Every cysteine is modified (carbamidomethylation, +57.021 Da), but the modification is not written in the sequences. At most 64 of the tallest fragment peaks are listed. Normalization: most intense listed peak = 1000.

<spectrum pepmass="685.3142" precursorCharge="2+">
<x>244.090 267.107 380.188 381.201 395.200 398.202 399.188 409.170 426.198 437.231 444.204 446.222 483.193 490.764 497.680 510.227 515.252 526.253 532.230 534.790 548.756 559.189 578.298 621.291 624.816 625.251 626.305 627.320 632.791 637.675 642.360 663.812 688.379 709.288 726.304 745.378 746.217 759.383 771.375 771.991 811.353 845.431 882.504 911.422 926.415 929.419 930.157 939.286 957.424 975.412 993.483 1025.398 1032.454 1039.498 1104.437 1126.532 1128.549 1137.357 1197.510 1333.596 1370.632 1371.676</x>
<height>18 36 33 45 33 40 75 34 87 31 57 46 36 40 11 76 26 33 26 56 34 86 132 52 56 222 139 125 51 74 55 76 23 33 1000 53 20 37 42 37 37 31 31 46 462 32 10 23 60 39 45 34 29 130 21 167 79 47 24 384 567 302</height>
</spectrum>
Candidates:
- ENSLK(lac)TDDYGR (0.90)
Modified residues: lactylation on K5
Chemical formula: C56H88N16O24
Theoretical neutral mass: 1368.6157 Da
Mass error: -1.4 ppm
Explained intensity: 44%
Backbone bonds with an ion: 7 of 10
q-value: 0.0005
From protein: Spectrin alpha chain, non-erythrocytic 1 (Sptan1, P16546)
Location: 1996-2006
Neutral mass: 1368.614 Da
Residues the ladder does not order: E1-N2, Y9-R11
What each peak is: 244.090 b2, 395.200 y3, 426.198 b4-H2O, 444.204 b4, 510.227 y4, 625.251 y5, 626.305 b5-H2O, 726.304 y6, 745.378 b6, 926.415 y7, 957.424 b8-H2O, 975.412 b8, 1039.498 y8, 1126.532 y9

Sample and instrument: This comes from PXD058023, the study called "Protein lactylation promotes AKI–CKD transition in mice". The sample under study is from Mus musculus. The sample: material: kidney. Proteolysis: trypsin. Instrument for these spectra: timsTOF Pro. Fragment m/z values are singly charged equivalents where a charge could be assigned, and as recorded otherwise.